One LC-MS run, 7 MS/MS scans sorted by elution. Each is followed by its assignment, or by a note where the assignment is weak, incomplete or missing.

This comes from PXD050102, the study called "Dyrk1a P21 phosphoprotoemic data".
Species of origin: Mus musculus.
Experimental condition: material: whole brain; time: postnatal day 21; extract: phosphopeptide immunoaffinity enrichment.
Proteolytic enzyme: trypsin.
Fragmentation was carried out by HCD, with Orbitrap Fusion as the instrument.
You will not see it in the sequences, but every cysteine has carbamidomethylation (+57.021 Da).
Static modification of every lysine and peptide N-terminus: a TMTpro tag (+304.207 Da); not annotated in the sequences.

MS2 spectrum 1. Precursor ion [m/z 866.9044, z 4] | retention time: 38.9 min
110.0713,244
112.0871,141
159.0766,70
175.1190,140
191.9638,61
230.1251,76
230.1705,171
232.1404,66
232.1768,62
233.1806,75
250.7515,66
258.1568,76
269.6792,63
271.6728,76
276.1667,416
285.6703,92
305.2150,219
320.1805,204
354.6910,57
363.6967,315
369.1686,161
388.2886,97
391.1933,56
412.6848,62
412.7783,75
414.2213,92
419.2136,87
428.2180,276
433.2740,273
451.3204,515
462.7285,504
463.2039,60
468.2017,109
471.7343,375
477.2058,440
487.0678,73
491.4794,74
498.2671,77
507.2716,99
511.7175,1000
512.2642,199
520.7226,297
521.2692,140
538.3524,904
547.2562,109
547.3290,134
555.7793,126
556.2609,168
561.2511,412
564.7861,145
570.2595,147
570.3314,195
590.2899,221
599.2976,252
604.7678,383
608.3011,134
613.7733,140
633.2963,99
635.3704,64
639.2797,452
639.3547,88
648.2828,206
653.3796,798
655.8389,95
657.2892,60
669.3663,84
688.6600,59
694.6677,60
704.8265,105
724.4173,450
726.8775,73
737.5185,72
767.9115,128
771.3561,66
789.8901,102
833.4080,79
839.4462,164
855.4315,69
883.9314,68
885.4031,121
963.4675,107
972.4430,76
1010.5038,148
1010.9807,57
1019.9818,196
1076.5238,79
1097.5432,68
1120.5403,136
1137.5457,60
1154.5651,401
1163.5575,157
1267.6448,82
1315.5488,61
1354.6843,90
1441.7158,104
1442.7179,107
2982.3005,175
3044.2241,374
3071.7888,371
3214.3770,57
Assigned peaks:
451.3204: y(1) +K
538.3524: y(2) +S
269.6792: y(2)++
653.3796: y(3) +D
724.4173: y(4) +A
839.4462: y(5) +D
1010.5038: y(7) +GN
1097.5432: y(8) +S
1154.5651: y(9) +G
1267.6448: y(10) +I
1354.6843: y(11) +S
1441.7158: y(12) +S
789.8901: y(13)++ +H
833.4080: y(14)++ +S
883.9314: y(15)++ +T
1019.9818: y(18)++ +NSA
1076.5238: y(19)++ +I
1163.5575: y(21)++ +SS
433.2740: b(1) +Q
570.3314: b(2) +H
285.6703: b(2)++
369.1686: b(3)++ +S(ph)
412.6848: b(4)++ +S
477.2058: b(5)++ +E
520.7226: b(6)++ +S
570.2595: b(7)++ +V
613.7733: b(8)++ +S
657.2892: b(9)++ +S
635.3704: y(3)-H2O
1137.5457: y(9)-NH3
1010.9807: y(18)-H2O++
639.3547: b(3)-H3PO4
320.1805: b(3)-H3PO4++
363.6967: b(4)-H3PO4++
855.4315: b(5)-H3PO4
428.2180: b(5)-H3PO4++
468.2017: b(5)-H2O++
471.7343: b(6)-H3PO4++
511.7175: b(6)-H2O++
521.2692: b(7)-H3PO4++
561.2511: b(7)-H2O++
564.7861: b(8)-H3PO4++
604.7678: b(8)-H2O++
608.3011: b(9)-H3PO4++
648.2828: b(9)-H2O++
704.8265: b(10)-H2O++
1442.7179: b(11)-H3PO4
963.4675: b(16)-H3PO4++
159.0766: internal SA
110.0713: H immonium
305.2150: intact tag
Possible peptides:
1. QHS(ph)SESVSSINSATSHSSIGSGNDADSK, probability 0.98
Source protein: Neuron navigator 3 (Nav3, Q80TN7) | Position in protein: 1670-1697

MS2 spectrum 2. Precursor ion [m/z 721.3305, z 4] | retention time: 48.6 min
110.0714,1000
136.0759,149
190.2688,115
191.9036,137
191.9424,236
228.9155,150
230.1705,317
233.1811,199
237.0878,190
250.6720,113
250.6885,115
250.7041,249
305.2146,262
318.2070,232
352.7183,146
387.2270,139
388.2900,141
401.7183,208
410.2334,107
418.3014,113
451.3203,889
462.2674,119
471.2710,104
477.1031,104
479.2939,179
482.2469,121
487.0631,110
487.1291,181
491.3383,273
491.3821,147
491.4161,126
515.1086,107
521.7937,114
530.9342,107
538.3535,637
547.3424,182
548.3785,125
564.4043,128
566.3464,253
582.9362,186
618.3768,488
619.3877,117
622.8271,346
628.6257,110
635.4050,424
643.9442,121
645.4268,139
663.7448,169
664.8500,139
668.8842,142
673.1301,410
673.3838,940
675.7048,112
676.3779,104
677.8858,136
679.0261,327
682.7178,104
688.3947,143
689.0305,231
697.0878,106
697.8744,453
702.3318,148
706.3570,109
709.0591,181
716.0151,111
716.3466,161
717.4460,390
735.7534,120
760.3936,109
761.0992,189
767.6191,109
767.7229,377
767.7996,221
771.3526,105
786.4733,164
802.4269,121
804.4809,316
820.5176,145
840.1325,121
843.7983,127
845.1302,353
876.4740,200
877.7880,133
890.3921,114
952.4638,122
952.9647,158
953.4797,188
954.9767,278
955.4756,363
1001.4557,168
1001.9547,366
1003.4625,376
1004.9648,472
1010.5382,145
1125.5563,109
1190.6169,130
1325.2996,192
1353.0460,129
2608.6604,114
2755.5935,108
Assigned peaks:
451.3203: y(1) +K
538.3535: y(2) +S
635.4050: y(3) +P
318.2070: y(3)++
418.3014: b(1) +L
547.3424: b(2) +E
618.3768: b(3) +A
717.4460: b(4) +V
804.4809: b(5) +S
471.2710: b(6)++ +H
521.7937: b(7)++ +T
622.8271: b(9)++ +SD
352.7183: y(4)-H3PO4++
410.2334: y(5)-H3PO4++
876.4740: y(6)-H3PO4
786.4733: b(5)-H2O
462.2674: b(6)-H2O++
110.0714: H immonium
136.0759: Y immonium
305.2146: intact tag
Possible peptides:
1. LEAVSHTSDM(ox)HCGYGDS(ph)PSK, probability 0.98
Source protein: Adenylyl cyclase-associated protein 1 (Cap1, P40124) | Position in protein: 18-37

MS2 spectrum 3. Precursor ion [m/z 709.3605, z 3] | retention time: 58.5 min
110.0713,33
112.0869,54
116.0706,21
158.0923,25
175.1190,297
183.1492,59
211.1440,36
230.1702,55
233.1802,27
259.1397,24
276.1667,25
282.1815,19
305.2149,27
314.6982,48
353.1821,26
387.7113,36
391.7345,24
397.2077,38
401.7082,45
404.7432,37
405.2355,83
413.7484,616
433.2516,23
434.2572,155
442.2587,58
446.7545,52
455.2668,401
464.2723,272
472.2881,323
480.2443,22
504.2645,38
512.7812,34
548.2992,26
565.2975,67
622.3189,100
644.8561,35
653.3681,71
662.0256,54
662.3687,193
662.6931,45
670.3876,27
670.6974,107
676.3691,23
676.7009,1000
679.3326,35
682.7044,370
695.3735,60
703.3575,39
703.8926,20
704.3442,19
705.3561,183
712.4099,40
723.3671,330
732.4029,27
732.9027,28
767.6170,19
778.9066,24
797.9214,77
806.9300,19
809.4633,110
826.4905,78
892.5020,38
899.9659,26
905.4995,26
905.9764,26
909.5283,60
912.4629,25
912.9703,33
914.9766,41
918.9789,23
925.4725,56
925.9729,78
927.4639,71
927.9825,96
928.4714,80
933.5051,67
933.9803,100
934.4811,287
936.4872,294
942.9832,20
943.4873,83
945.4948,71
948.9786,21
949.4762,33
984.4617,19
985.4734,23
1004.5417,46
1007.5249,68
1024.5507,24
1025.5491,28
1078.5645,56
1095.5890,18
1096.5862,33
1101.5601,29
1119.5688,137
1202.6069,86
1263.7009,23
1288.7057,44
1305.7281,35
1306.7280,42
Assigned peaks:
175.1190: y(1) +R
276.1667: y(2) +T
472.2881: y(4) +PV
314.6982: y(5)++ +R
826.4905: y(7) +PT
413.7484: y(7)++
434.2572: b(1) +E
565.2975: b(2) +M
622.3189: b(3) +G
723.3671: b(4) +T
933.5051: b(6) +PL
1004.5417: b(7) +A
1119.5688: b(8) +D
158.0923: y(1)-NH3
259.1397: y(2)-NH3
712.4099: y(6)-NH3
809.4633: y(7)-NH3
404.7432: y(7)-H2O++
405.2355: y(7)-NH3++
909.5283: y(8)-H3PO4
1024.5507: y(9)-H3PO4
512.7812: y(9)-H3PO4++
1095.5890: y(10)-H3PO4
548.2992: y(10)-H3PO4++
1305.7281: y(12)-H3PO4
653.3681: y(12)-H3PO4++
703.8926: y(13)-H3PO4++
732.4029: y(14)-H3PO4++
797.9214: y(15)-H3PO4++
705.3561: b(4)-H2O
1101.5601: b(8)-H2O
1202.6069: b(9)-H3PO4
778.9066: b(12)-H3PO4++
695.3735: a(4)
676.7009: prec-H3PO4+++
703.3575: prec-H2O+++
183.1492: internal PL-CO
211.1440: internal PL
282.1815: internal PLA
397.2077: internal PLAD
112.0869: R-NH3 immonium
305.2149: intact tag
732.9027: y(14)-H3PO4++ 13C
1025.5491: y(9)-H3PO4 13C
1306.7280: y(12)-H3PO4 13C
Possible peptides:
1. EMGTPLADT(ph)PTRPVTR, probability 0.99
Source protein: Dihydropyrimidinase-related protein 5 (Dpysl5, Q9EQF6) | Position in protein: 506-521

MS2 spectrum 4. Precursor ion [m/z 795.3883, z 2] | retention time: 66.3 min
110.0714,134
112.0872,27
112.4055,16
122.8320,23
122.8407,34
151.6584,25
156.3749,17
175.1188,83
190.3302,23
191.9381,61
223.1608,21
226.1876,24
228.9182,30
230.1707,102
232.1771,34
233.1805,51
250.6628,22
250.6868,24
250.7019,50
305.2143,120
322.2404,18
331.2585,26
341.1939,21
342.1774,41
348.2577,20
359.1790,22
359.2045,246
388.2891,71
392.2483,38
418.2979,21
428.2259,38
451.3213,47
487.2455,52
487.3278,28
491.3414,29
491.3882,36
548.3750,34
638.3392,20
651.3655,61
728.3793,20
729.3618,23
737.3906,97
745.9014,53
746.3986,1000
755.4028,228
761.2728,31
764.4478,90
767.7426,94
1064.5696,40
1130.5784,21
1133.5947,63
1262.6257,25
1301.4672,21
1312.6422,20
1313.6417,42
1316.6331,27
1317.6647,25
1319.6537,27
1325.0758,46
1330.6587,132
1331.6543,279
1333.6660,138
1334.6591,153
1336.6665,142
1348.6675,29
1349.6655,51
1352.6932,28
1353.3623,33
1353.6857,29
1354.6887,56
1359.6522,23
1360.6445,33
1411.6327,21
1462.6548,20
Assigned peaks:
175.1188: y(1) +R
359.2045: y(3) +PS
392.2483: b(1) +S
651.3655: b(4) +SAT
764.4478: b(5) +L
1064.5696: b(7) +WN
341.1939: y(3)-H2O
342.1774: y(3)-NH3
428.2259: y(4)-H3PO4
1133.5947: b(8)-H3PO4
1317.6647: b(10)-H3PO4
746.3986: prec-H3PO4++
112.0872: R-NH3 immonium
305.2143: intact tag
Possible peptides:
1. SSATLWNS(ph)PSR, probability 0.99
Source protein: MAP7 domain-containing protein 1 (Map7d1, A2AJI0) | Position in protein: 275-285

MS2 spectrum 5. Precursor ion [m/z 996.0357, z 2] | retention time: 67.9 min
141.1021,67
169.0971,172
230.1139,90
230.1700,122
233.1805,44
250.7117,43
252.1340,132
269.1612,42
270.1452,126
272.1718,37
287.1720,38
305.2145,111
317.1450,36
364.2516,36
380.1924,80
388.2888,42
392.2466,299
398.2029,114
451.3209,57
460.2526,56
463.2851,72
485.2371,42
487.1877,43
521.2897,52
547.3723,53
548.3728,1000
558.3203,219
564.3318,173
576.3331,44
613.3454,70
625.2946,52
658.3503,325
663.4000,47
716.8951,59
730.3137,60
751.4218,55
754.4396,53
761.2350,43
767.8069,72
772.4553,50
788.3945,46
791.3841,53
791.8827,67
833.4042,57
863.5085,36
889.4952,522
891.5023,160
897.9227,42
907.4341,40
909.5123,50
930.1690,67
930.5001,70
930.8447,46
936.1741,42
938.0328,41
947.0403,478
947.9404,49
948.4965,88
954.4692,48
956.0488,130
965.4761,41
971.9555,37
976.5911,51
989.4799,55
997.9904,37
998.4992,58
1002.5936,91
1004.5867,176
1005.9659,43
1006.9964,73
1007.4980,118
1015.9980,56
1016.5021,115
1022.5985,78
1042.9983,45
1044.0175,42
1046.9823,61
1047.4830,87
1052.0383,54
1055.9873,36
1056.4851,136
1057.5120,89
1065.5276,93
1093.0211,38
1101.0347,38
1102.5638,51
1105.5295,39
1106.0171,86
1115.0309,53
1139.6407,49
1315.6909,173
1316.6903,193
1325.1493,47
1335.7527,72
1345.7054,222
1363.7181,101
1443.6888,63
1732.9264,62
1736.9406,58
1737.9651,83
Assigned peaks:
451.3209: y(1) +K
548.3728: y(2) +P
663.4000: y(3) +D
889.4952: y(5) +PE
1139.6407: y(7) +HL
1335.7527: y(9) +PV
392.2466: b(1) +S
989.4799: b(6)
1102.5638: b(7) +L
1443.6888: b(10) +PED
751.4218: y(11)-H3PO4++
558.3203: b(3)-H3PO4
754.4396: b(5)-H3PO4
891.5023: b(6)-H3PO4
1004.5867: b(7)-H3PO4
1345.7054: b(10)-H3PO4
364.2516: a(1)
947.0403: prec-H3PO4++
305.2145: intact tag
Possible peptides:
1. SPS(ph)PVHLPEDPK, probability 0.99
Source protein: La-related protein 4B (Larp4b, Q6A0A2) | Position in protein: 601-612

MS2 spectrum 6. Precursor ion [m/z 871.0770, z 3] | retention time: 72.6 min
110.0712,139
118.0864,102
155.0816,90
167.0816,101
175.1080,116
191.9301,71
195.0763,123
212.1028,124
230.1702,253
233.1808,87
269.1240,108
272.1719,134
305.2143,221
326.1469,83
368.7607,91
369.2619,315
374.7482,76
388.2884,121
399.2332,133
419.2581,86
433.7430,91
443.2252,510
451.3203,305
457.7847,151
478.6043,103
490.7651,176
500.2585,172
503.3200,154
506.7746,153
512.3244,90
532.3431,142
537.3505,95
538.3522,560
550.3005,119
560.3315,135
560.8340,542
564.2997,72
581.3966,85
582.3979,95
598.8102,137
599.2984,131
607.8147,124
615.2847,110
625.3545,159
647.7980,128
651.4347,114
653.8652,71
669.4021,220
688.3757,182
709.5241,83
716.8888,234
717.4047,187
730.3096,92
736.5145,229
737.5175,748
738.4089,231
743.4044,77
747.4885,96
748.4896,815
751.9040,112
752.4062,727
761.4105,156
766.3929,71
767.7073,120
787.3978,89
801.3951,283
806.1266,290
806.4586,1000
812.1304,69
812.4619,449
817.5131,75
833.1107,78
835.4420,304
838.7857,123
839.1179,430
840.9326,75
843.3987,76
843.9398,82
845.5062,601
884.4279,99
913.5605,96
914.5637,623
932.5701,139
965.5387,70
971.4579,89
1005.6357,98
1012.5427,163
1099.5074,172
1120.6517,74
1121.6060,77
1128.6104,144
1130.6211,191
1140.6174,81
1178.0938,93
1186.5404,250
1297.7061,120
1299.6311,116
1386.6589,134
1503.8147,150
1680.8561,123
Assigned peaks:
272.1719: y(2) +PR
500.2585: y(4) +NN
615.2847: y(5) +D
730.3096: y(6) +D
843.3987: y(7) +I
971.4579: y(8) +Q
1099.5074: y(10) +GA
1186.5404: y(11) +S
1299.6311: y(12) +L
1386.6589: y(13) +S
419.2581: b(1) +N
532.3431: b(2) +L
669.4021: b(3) +H
399.2332: b(4)++ +Q
433.7430: b(5)-H3PO4++
490.7651: b(6)-H3PO4++
564.2997: b(7)-H3PO4++
607.8147: b(8)-H3PO4++
647.7980: b(8)-H2O++
110.0712: H immonium
305.2143: intact tag
Possible peptides:
1. NLHQS(ph)NFSLSGAQIDDNNPR, probability 0.90
Source protein: Dihydropyrimidinase-related protein 1 (Crmp1, P97427) | Position in protein: 533-552

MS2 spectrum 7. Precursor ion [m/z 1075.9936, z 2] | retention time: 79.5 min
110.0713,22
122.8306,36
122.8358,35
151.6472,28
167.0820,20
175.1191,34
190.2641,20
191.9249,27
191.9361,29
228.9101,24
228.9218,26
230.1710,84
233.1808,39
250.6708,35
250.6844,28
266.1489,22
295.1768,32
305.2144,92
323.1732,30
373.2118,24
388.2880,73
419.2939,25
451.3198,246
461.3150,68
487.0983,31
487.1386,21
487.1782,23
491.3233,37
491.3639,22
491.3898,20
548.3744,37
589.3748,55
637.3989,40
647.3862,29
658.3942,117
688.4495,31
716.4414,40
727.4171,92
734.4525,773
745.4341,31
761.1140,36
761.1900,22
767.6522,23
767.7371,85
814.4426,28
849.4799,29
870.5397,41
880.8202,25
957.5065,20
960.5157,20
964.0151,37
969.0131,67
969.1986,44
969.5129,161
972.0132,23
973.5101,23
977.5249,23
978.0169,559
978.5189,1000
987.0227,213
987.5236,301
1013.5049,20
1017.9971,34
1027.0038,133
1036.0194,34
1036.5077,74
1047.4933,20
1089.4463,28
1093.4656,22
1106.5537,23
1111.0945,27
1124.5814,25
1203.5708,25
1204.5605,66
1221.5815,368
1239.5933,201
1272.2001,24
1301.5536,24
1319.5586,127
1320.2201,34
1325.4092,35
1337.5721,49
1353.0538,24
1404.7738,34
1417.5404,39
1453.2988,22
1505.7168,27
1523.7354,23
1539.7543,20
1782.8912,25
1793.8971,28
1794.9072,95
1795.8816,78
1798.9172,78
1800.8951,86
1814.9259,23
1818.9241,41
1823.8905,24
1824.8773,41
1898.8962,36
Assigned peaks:
451.3198: y(1) +K
637.3989: y(2) +W
734.4525: y(3) +P
849.4799: y(4) +D
978.5189: y(5) +E
461.3150: b(1) +R
589.3748: b(2) +Q
1417.5404: b(8)
716.4414: y(3)-H2O
960.5157: y(5)-H2O
658.3942: b(3)-H3PO4
745.4341: b(4)-H3PO4
1319.5586: b(8)-H3PO4
1027.0038: prec-H3PO4++
305.2144: intact tag
Possible peptides:
1. RQS(ph)SSY(ph)EDPWK, probability 0.30
2. RQS(ph)SS(ph)YEDPWK, probability 0.30
3. RQSS(ph)SY(ph)EDPWK, probability 0.15
4. RQSS(ph)S(ph)YEDPWK, probability 0.10
Source protein: RalBP1-associated Eps domain-containing protein 1 (Reps1, O54916) | Position in protein: 270-280